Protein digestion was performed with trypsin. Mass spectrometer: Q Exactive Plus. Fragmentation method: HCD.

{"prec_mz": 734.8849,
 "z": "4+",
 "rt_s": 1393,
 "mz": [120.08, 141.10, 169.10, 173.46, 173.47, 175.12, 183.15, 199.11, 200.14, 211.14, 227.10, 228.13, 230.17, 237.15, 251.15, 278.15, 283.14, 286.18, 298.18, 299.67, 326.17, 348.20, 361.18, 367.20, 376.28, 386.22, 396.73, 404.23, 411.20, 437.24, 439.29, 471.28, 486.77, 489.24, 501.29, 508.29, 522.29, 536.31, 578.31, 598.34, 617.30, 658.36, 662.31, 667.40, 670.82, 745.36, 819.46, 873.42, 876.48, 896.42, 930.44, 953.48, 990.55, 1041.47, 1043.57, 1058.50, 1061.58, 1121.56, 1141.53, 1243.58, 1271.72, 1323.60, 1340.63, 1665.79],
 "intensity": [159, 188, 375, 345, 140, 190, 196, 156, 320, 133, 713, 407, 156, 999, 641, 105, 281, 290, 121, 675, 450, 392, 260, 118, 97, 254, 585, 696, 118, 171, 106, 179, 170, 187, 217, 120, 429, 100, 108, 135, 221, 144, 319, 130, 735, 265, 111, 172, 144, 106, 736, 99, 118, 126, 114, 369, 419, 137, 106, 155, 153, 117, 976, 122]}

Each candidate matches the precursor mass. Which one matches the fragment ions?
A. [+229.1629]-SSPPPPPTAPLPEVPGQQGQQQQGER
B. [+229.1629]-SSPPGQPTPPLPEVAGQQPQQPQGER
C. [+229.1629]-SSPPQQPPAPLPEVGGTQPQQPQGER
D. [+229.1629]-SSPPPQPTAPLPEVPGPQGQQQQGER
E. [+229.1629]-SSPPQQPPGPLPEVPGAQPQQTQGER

Final answer: A, [+229.1629]-SSPPPPPTAPLPEVPGQQGQQQQGER. Count of matched b and y ions: 19 for A, 6 for B, 6 for C, 12 for D and 6 for E.

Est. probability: 0.99
Peak labels: 175.12 [y1] | 361.18 [y3] | 489.24 [y4] | 617.30 [y5] | 745.36 [y6] | 873.42 [y7] | 930.44 [y8] | 1058.50 [y9] | 1243.58 [y11] | 1340.63 [y12] | 670.82 [y12(2+)] | 1665.79 [y15] | 1121.56 [y21(2+)] | 404.23 [b2] | 501.29 [b3] | 598.34 [b4] | 990.55 [b8] | 1061.58 [b9] | 1271.72 [b11] | 1041.47 [y9-NH3] | 1323.60 [y12-NH3] | 662.31 [y12-NH3(2+)] | 386.22 [b2-H2O] | 1043.57 [b9-H2O] | 141.10 [AP-CO internal] | 169.10 [AP internal] | 183.15 [PL-CO internal] | 199.11 [PT internal] | 211.14 [PL internal] | 227.10 [PE internal] | 283.14 [PGQ internal] | 326.17 [PEV internal] | 367.20 [PPTA internal] | 411.20 [PGQQ internal] | 437.24 [PLPE internal] | 536.31 [PLPEV internal] | 230.17 [cleaved tag]